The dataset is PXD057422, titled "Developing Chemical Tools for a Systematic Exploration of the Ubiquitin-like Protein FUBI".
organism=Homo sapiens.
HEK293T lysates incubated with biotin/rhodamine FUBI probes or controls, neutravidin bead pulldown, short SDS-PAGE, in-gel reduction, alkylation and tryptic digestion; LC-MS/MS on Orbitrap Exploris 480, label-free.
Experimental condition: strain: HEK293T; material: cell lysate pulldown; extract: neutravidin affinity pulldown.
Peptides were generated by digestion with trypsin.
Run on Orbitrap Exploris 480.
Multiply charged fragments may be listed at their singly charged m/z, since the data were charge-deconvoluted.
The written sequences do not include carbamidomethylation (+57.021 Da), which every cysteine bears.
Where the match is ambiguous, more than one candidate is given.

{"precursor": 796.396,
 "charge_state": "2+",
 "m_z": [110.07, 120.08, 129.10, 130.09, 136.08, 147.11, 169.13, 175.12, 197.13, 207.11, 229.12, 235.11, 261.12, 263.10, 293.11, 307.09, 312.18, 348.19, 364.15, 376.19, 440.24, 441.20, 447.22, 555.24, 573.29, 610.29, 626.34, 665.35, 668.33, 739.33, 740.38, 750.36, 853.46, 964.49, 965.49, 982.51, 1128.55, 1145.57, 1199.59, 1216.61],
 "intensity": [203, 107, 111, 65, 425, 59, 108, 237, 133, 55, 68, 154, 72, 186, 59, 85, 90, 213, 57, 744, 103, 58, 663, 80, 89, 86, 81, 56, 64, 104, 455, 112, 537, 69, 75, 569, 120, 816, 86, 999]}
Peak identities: {"175.12": "y1 +R", "312.18": "y2 +H", "440.24": "y3 +Q", "626.34": "y5 +SV", "740.38": "y6 +N", "853.46": "y7 +L", "982.51": "y8 +E", "1145.57": "y9 +Y", "573.29": "y9++", "1216.61": "y10 +A", "665.35": "y11++ +I", "263.10": "b2 +[Formyl]-AY", "376.19": "b3 +I", "447.22": "b4 +A", "610.29": "b5 +Y", "739.33": "b6 +E", "964.49": "y8-H2O", "965.49": "y8-NH3", "1128.55": "y9-NH3", "1199.59": "y10-NH3", "235.11": "a2", "348.19": "a3", "293.11": "YE internal", "364.15": "AYE internal", "110.07": "immonium H", "136.08": "immonium Y"}
Top candidate: [Formyl]-AYIAYELNSVQHR
How sure: very likely, 90%
Monoisotopic mass: 1590.7791 Da | Intensity explained: 86% | Cleavages seen: 10 of 12 | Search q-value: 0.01 | Protein: Acetyl-CoA carboxylase 1 (ACACA, Q13085) | Residues: 1157-1169 | Taxon: Homo sapiens | Precursor neutral mass: 1590.777 Da | Residues whose order the peaks leave open: A1-Y2, S9-V10